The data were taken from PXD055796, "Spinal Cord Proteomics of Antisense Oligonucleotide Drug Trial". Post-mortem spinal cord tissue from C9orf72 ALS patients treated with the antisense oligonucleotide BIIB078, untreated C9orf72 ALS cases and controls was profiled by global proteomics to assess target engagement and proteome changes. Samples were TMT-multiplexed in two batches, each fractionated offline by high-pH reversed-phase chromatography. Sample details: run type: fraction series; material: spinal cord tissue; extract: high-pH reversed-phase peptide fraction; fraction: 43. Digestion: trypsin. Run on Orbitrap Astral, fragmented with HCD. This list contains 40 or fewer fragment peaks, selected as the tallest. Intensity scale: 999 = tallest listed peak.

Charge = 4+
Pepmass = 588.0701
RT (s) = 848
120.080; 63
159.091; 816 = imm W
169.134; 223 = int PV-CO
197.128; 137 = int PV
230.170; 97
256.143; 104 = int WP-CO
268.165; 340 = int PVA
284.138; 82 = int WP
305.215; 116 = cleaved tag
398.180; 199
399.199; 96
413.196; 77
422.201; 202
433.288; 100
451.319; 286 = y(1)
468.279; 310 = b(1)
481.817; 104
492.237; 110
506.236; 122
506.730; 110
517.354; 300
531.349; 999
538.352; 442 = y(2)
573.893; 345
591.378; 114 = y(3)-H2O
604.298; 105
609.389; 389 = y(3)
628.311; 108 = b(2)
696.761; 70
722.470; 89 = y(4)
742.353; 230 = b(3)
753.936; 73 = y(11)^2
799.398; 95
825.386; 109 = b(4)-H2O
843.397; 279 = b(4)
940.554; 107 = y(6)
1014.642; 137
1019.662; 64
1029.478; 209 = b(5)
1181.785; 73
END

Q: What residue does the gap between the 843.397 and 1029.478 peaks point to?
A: A gap of 186.081 fits tryptophan (W), residue mass 186.079.

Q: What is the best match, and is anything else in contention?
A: [TMTpro]-YC[Carbamidomethyl]NTWPVAISMLASK[TMTpro] (99%)

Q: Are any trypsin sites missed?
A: The peptide contains none.

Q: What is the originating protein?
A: Sorbitol dehydrogenase (SORD, Q00796), residues 300 to 314.